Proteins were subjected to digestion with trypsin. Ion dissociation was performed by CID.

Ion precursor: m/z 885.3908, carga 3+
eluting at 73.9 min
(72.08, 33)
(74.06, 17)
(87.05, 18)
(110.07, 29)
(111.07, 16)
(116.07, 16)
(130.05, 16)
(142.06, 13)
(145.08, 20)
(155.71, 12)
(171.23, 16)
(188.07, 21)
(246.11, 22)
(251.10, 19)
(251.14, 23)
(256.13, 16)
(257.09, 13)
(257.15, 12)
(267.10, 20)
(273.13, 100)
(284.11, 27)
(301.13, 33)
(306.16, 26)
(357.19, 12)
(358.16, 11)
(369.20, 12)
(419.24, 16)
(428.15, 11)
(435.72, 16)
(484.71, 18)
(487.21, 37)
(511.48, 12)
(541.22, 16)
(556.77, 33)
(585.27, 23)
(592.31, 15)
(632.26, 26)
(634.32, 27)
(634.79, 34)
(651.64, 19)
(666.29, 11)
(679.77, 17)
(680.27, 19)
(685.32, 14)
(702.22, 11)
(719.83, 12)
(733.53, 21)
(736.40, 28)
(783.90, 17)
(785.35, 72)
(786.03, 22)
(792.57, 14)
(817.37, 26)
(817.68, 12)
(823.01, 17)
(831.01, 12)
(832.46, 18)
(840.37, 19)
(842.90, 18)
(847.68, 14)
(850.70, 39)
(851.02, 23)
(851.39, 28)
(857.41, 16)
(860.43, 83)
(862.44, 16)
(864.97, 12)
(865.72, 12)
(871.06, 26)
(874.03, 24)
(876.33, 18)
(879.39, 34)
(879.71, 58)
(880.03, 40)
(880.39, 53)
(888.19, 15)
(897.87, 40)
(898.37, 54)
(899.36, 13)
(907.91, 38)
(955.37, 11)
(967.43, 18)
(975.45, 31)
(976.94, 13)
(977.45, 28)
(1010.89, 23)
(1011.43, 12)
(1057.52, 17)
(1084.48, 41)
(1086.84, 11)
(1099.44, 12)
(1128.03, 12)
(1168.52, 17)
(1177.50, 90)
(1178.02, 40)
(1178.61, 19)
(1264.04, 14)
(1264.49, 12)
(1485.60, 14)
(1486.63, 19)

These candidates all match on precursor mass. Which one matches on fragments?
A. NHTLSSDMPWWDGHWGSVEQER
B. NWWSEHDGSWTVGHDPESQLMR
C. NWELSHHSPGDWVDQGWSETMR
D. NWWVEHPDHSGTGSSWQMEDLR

B, that is, NWWSEHDGSWTVGHDPESQLMR. Matches among the b and y ions: 0 for A, 18 for B, 3 for C and 5 for D.

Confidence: 0.99
Fragment matches: 306.16 = y_2 | 419.24 = y_3 | 860.43 = y_7 | 975.45 = y_8 | 556.77 = y_9^2+ | 585.27 = y_10^2+ | 634.79 = y_11^2+ | 685.32 = y_12^2+ | 907.91 = y_16^2+ | 1084.48 = y_19^2+ | 1177.50 = y_20^2+ | 785.35 = y_20^3+ | 301.13 = b_2 | 487.21 = b_3 | 955.37 = b_7 | 1099.44 = b_9 | 1485.60 = b_12 | 840.37 = b_14^2+ | 897.87 = b_15^2+ | 967.43 = y_17-H2O^2+ | 1168.52 = y_20-H2O^2+ | 541.22 = b_9-H2O^2+ | 273.13 = a_2 | 879.39 = p-H2O^3+ | 879.71 = p-NH3^3+ | 72.08 = imm. V | 110.07 = imm. H | 898.37 = b_15^2+ isotope